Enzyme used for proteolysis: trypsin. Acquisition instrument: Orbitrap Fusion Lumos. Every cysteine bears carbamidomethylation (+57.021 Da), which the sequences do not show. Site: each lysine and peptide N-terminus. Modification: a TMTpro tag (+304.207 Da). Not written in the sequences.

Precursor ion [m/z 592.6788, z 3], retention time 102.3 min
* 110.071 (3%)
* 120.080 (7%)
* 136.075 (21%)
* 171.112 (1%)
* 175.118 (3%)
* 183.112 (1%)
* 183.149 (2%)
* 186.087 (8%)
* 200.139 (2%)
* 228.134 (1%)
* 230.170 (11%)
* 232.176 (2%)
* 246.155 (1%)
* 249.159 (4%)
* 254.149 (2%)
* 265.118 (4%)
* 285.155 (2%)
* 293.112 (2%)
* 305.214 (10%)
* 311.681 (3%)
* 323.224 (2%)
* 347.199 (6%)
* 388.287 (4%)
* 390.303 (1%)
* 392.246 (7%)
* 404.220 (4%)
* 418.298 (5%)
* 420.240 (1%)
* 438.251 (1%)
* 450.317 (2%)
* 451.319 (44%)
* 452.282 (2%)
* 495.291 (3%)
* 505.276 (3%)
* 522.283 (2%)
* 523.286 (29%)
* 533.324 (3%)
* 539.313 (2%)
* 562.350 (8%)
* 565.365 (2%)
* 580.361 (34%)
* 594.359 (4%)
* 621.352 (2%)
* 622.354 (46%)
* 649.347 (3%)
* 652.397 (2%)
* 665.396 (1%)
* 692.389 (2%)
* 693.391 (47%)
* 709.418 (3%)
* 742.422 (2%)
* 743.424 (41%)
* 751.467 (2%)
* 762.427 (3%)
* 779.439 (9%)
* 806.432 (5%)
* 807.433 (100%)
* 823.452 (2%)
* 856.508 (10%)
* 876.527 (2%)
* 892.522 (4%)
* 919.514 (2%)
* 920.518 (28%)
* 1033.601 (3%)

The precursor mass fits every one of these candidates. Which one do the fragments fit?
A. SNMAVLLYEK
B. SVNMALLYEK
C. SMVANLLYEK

Candidate C. Count of matched b and y ions: 8 for A, 8 for B and 11 for C.

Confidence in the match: very high
Annotation:
b5 807.433
b4 693.391
b3 622.354
y1 451.319
y3 743.424
y2 580.361
b2 523.286
b6 920.518
imm. Y 136.075
cleaved tag 305.214
y4 856.508
a5 779.439
internal AN 186.087
y2-H2O 562.350
b1 392.246
internal YE-CO 265.118
a3 594.359
a6 892.522
b7 1033.601
a2 495.291
b2-H2O 505.276
internal NL-CO 200.139
internal YE 293.112
internal VAN 285.155
internal NL 228.134
a4 665.396
y4-NH3^2 420.240
internal VA 171.112